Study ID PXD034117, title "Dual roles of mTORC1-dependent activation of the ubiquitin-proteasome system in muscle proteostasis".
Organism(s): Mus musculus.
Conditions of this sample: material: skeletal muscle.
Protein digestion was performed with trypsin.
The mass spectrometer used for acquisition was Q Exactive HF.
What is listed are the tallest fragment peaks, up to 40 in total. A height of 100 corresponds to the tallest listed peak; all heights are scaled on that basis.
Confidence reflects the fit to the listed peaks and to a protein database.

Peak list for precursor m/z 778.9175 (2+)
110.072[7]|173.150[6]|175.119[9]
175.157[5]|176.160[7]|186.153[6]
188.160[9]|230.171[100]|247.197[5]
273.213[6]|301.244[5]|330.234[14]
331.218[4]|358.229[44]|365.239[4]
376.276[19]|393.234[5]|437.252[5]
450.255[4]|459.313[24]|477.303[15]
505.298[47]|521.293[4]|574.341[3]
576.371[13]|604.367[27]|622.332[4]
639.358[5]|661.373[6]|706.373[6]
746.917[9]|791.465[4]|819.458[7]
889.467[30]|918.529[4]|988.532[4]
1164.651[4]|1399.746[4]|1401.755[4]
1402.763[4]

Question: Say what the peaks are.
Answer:
376.276: y1
358.229: b1
505.298: b2
604.367: b3
889.467: y6-64
988.532: y7-64
330.234: a1
477.303: a2
576.371: a3
746.917: precursor-64(2+)
230.171: intact tag

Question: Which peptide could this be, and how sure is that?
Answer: (tmt)-QFVPM(ox)SDMK(tmt), probability 0.90